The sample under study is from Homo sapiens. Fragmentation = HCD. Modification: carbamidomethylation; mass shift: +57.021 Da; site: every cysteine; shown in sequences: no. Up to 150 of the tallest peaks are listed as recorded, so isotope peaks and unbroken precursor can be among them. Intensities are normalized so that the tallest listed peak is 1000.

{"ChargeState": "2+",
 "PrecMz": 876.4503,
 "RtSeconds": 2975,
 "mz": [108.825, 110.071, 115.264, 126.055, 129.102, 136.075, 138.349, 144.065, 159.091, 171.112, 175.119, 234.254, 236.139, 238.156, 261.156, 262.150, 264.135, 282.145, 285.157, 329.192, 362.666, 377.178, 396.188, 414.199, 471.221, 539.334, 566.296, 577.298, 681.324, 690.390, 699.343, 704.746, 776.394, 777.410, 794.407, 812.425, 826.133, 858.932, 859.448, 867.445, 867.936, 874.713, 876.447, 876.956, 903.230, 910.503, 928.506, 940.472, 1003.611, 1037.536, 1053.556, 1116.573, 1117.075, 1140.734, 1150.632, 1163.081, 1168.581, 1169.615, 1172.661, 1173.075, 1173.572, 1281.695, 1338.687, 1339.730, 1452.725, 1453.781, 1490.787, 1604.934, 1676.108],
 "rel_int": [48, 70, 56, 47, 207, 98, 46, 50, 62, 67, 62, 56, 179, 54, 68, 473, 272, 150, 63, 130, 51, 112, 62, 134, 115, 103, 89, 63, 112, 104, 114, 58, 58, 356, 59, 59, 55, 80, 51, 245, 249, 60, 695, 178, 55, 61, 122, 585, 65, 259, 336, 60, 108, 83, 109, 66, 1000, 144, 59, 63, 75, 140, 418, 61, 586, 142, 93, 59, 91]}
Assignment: (+42.01)-EKNGIDIYSLTVDSR
Assignment confidence: 90%
Precursor mass error: +7.0 ppm
Explained intensity: 62%
Backbone bonds with an ion: 12 of 14
Source protein: Inter-alpha-trypsin inhibitor heavy chain H4 (ITIH4, Q14624)
Peak labels: 136.08 is Y immonium, 144.07 is a1, 171.11 is internal GI, 175.12 is y1, 262.15 is y2, 282.15 is b2-H2O, 285.16 is internal NGI, 377.18 is y3, 396.19 is b3-H2O, 414.20 is b3, 471.22 is b4, 566.30 is b5-H2O, 577.30 is y5, 681.32 is b6-H2O, 690.39 is y6, 699.34 is b6, 777.41 is y7, 794.41 is b7-H2O, 812.43 is b7, 867.45 is p-H2O²⁺, 876.45 is p²⁺, 876.96 is p²⁺+i, 940.47 is y8, 1053.56 is y9, 1168.58 is y10, 1338.69 is y12, 1452.73 is y13